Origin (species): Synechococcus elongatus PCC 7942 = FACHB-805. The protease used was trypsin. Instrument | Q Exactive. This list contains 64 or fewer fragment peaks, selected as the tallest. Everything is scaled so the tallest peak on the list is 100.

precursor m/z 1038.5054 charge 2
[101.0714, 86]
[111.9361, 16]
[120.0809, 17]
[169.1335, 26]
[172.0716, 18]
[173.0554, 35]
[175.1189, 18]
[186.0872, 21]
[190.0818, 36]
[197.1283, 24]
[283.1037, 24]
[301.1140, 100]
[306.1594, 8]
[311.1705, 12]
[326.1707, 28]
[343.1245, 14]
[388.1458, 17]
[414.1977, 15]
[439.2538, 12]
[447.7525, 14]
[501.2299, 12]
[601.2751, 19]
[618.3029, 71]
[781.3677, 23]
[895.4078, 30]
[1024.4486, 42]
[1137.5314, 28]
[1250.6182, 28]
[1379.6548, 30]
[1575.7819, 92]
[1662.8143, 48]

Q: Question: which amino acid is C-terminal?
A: The residue is arginine (R).

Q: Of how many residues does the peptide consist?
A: Residues: 18.

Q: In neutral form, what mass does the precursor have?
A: 2074.996 Da, calculated as (m/z − 1.00728) × 2.

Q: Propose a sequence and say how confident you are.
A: {"DGQISPVELLENYPTNMR": "almost certain, 99%"}

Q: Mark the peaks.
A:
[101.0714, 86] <imm(Q)>
[111.9361, 16] <unknown>
[120.0809, 17] <unknown>
[169.1335, 26] <int. PV-CO>
[172.0716, 18] <unknown>
[173.0554, 35] <b2>
[175.1189, 18] <y1>
[186.0872, 21] <int. GQ>
[190.0818, 36] <unknown>
[197.1283, 24] <int. PV>
[283.1037, 24] <b3-H2O>
[301.1140, 100] <b3>
[306.1594, 8] <y2>
[311.1705, 12] <unknown>
[326.1707, 28] <int. PVE>
[343.1245, 14] <unknown>
[388.1458, 17] <unknown>
[414.1977, 15] <b4>
[439.2538, 12] <int. PVEL>
[447.7525, 14] <unknown>
[501.2299, 12] <b5>
[601.2751, 19] <y5-NH3>
[618.3029, 71] <y5>
[781.3677, 23] <y6>
[895.4078, 30] <y7>
[1024.4486, 42] <y8>
[1137.5314, 28] <y9>
[1250.6182, 28] <y10>
[1379.6548, 30] <y11>
[1575.7819, 92] <y13>
[1662.8143, 48] <y14>

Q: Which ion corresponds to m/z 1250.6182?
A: m/z 1250.6182 represents y10, namely the last 10 residues (LLENYPTNMR), charge 1+.

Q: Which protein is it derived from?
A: DUF1400 domain-containing protein (Synpcc7942_2609, Q31JY0), residues 130 to 147.

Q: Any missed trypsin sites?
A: It has none.